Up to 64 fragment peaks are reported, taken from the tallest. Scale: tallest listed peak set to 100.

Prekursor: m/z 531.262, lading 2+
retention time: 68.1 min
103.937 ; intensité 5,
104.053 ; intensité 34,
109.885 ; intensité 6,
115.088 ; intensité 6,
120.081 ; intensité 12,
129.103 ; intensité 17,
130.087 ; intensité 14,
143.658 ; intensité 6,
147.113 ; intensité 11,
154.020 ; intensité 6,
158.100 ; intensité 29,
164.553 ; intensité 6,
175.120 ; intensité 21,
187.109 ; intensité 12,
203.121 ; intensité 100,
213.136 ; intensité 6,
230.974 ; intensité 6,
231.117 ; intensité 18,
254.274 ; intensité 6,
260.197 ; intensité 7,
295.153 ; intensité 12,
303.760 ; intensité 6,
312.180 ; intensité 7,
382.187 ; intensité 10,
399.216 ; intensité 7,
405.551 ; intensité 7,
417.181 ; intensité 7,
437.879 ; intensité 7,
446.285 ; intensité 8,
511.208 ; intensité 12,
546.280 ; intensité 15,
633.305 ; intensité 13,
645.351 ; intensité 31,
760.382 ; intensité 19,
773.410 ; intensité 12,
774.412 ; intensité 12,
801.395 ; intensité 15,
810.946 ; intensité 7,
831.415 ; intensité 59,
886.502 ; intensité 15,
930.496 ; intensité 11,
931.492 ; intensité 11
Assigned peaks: y1 +R at 175.120 | y2 +H at 312.180 | y3 +S at 399.216 | y4 +F at 546.280 | y5 +V at 645.351 | y6 +D at 760.382 | y7 +A at 831.415 | y8 +V at 930.496 | b2 +MV at 231.117 | b4 +AD at 417.181 | y2-NH3 at 295.153 | y3-NH3 at 382.187 | a2 at 203.121 | imm(M) at 104.053 | imm(F) at 120.081 | y8 13C at 931.492
Plausible peptides:
1. MVADVFSHR (almost certain, 99%)
Modifications: none; Share of listed intensity explained: 59%; Cleavages seen: 8 of 8; Source protein: Ubiquitin carboxyl-terminal hydrolase 11 (USP11, P51784); Residues: 541-549; Neutral mass: 1060.509 Da; Residues the ladder does not order: none

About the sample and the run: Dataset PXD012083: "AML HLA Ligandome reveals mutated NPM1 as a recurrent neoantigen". Material from Homo sapiens was analysed. The sample: material: peripheral blood mononuclear cells; clinical group: acute myeloid leukemia; extract: HLA-bound peptides (immunoprecipitation). Digestion: none; peptides measured without protease treatment. Fragmentation: HCD.